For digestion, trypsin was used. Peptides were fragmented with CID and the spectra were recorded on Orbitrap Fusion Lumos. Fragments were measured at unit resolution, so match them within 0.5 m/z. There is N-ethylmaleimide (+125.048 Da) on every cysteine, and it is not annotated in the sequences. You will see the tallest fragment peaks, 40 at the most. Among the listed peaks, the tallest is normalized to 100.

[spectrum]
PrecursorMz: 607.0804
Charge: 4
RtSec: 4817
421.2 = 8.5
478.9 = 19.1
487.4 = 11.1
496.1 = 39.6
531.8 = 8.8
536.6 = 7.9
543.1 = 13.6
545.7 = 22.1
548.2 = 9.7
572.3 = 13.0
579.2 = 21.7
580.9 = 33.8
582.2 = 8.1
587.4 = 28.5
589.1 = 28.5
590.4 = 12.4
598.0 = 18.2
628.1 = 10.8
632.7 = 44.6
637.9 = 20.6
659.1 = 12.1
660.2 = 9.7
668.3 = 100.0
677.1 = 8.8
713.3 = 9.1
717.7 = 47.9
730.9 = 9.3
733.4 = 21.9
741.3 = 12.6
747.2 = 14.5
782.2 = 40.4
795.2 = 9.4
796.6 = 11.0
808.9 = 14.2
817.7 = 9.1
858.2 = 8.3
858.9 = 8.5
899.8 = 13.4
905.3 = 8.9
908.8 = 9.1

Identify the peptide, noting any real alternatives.
GKPFIFTAEVATKPEVTLGEYK
Estimated confidence: 0.99

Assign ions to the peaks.
668.3 [y12^2+] | 717.7 [y13^2+] | 632.7 [y11^2+] | 782.2 [y14^2+] | 496.1 [y4] | 545.7 [b10^2+ or y15^3+] | 808.9 [b15^2+ or y15-H2O^2+] | 421.2 [y3-H2O]

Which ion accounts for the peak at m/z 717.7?
The peak at m/z 717.7 is the ion y13^2+, which here means the last 13 residues (VATKPEVTLGEYK), charge 2+.

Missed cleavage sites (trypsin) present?
Missed sites: 0.